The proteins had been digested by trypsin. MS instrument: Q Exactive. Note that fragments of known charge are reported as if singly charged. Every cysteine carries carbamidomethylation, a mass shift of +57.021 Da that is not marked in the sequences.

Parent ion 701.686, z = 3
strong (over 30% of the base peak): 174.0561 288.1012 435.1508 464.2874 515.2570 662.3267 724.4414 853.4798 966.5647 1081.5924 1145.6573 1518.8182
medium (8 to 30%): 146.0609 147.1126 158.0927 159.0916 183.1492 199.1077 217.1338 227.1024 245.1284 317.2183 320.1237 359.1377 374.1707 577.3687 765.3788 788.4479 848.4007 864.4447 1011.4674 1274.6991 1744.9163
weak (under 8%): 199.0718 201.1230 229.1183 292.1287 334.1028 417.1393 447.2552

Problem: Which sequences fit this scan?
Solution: [+42.0106]-MNAPEPFEPFLLLDGDKK
Match confidence: firm

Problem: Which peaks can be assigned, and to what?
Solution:
147.1126,y1
447.2552,y4
788.4479,y7
1145.6573,y10
1274.6991,y11
1518.8182,y13
1744.9163,y15
174.0561,b1
288.1012,b2
359.1377,b3
864.4447,y15-NH3 2+
146.0609,a1
374.1707,internal-EPF

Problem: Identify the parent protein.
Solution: DNA-directed RNA polymerase RBP11-like dimerisation domain-containing protein (NEMVEDRAFT_v1g117224, A7SGE2), residues 1 to 18.